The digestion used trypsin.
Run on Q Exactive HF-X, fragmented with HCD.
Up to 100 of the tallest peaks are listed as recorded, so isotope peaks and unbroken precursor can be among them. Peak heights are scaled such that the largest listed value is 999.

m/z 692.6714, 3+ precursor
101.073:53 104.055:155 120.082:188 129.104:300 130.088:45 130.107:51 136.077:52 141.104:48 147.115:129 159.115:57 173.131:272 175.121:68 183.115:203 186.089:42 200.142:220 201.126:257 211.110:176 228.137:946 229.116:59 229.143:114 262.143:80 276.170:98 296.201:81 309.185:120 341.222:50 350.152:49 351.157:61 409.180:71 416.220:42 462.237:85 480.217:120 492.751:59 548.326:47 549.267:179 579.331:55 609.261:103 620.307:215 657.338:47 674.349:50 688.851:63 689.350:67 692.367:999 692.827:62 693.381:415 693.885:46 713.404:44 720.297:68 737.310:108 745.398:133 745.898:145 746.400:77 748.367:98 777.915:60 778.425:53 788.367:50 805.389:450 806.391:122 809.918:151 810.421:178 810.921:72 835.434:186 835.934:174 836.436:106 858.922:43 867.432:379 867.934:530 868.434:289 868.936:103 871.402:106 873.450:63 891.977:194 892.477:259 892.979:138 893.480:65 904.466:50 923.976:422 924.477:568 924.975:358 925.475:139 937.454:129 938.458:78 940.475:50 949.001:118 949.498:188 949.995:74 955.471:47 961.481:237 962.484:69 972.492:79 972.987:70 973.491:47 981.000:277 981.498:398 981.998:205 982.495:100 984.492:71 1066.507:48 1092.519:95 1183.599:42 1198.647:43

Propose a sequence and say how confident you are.
TVMQDAGPALMGVGQASGETR (fairly high, 90%)

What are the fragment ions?
101.073 [imm(Q)], 104.055 [imm(M)], 173.131 [a2], 175.121 [y1], 183.115 [b2-18], 201.126 [b2], 276.170 [y2], 462.237 [y4], 549.267 [y5], 620.307 [y6], 748.367 [y7], 788.367 [y8-17], 805.389 [y8], 806.391 [y8 isotope], 871.402 [b9], 904.466 [y9], 961.481 [y10], 962.484 [y10 isotope], 984.492 [b10], 1092.519 [y11]
Looks chimeric with: INIDELRPSVSIQEAM[Oxidation]DK [z=3] - 147.115 [y1], 228.137 [b2], 262.143 [y2], 341.222 [b3], 409.180 [y3], 480.217 [y4], 609.261 [y5]